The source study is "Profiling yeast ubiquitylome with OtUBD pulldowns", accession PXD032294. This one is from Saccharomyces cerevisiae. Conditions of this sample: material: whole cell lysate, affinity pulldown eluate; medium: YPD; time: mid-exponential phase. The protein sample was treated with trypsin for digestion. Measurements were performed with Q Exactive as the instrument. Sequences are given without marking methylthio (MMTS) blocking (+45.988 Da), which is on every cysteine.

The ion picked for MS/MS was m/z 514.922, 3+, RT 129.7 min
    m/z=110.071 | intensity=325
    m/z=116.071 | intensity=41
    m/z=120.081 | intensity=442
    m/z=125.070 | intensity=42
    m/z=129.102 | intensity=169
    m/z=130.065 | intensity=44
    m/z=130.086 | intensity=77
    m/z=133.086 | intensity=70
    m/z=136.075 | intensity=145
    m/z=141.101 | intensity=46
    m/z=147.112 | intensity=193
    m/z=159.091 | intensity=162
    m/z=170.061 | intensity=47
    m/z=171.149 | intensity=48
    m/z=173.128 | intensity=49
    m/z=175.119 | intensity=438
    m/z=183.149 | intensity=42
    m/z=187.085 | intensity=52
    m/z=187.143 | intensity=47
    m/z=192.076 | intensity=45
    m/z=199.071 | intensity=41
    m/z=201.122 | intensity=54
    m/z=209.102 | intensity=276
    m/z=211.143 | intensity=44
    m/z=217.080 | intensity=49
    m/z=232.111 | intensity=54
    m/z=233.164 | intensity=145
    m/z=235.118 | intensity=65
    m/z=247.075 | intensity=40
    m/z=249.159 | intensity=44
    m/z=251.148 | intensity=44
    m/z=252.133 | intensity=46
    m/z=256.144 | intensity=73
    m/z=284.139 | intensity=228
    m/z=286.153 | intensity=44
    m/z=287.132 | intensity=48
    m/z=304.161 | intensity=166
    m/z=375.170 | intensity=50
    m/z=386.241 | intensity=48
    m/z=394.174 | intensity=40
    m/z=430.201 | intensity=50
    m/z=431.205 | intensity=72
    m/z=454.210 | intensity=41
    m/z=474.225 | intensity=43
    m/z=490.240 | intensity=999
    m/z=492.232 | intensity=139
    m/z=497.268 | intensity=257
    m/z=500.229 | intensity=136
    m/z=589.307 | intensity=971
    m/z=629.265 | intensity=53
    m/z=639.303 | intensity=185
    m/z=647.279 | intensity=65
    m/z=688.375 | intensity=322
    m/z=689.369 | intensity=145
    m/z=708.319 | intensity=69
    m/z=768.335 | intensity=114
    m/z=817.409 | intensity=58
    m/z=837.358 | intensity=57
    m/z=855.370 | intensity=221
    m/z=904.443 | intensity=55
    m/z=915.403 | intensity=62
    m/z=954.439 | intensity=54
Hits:
- AHPWFSEVVWER (prob. 99%)
PTMs: none | Share of listed intensity explained: 68% | Bonds covered: 9 of 11 | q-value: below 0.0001 | Protein's organism: Saccharomyces cerevisiae | Order not fixed by the main ion series: A1-H2, P3-W4
Peaks accounted for: {"immonium H": 110.07, "immonium F": 120.08, "immonium W": 159.09, "y1": 175.12, "int(SE-H2O)": 199.07, "b2": 209.10, "int(SE)": 217.08, "int(HP)": 235.12, "int(PW-CO)": 256.14, "int(PW)": 284.14, "y2-H2O": 286.15, "y2-NH3": 287.13, "y2": 304.16, "int(PWF)": 431.21, "b4-H2O": 474.23, "y3": 490.24, "b4": 492.23, "y4": 589.31, "b5": 639.30, "int(PWFSE)": 647.28, "y5": 688.38, "b6-H2O": 708.32, "y6": 817.41, "b7-H2O": 837.36, "b7": 855.37, "y7": 904.44, "b8": 954.44}